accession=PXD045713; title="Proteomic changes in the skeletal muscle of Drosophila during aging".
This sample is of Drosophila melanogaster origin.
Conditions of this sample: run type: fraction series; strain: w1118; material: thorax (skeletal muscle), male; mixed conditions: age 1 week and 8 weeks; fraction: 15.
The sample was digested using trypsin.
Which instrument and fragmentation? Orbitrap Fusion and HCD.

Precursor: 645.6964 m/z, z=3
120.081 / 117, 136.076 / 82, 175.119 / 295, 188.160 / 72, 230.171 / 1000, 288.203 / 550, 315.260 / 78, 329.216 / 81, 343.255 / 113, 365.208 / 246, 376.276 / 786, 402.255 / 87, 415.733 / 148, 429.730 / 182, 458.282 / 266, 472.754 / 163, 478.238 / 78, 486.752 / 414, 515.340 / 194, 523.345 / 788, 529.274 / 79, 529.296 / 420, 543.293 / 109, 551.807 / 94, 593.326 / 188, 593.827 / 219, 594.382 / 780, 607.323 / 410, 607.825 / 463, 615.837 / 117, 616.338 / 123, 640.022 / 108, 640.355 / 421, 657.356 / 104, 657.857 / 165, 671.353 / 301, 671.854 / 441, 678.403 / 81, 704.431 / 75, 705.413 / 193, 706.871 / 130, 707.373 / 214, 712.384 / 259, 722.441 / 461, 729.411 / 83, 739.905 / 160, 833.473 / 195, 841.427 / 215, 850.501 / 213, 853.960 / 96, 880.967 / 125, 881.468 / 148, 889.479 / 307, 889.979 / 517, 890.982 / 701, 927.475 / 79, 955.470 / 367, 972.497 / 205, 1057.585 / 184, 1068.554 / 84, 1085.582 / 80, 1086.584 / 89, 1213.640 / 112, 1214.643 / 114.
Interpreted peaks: 376.276 -> y1 +K(tmt), 523.345 -> y2 +F, 594.382 -> y3 +A, 722.441 -> y4 +Q, 850.501 -> y5 +Q, 343.255 -> b1 +(tmt)-L, 458.282 -> b2 +D, 729.411 -> b4 +RD, 365.208 -> b4^2, 429.730 -> b5^2 +E, 972.497 -> b6 +N, 486.752 -> b6^2, 1085.582 -> b7 +I, 543.293 -> b7^2, 1213.640 -> b8 +Q, 607.323 -> b8^2, 671.353 -> b9^2 +Q, 706.871 -> b10^2 +A, 704.431 -> y4-H2O, 705.413 -> y4-NH3, 833.473 -> y5-NH3, 712.384 -> b4-NH3, 841.427 -> b5-NH3, 955.470 -> b6-NH3, 478.238 -> b6-NH3^2, 1068.554 -> b7-NH3, 315.260 -> a1, 1057.585 -> a7, 640.022 -> precursor-NH3^3, 120.081 -> imm(F), 230.171 -> cleaved tag, 607.825 -> b8^2+i, 671.854 -> b9^2+i, 707.373 -> b10^2+i, 1086.584 -> b7+i, 1214.643 -> b8+i
Proposed peptides: {"(tmt)-LDRDENIQQAFK(tmt)": "99%"}
Calculated monoisotopic mass: 1934.0627 Da
Bond coverage: 10 of 11
Order not fixed by the main ion series: R3-D4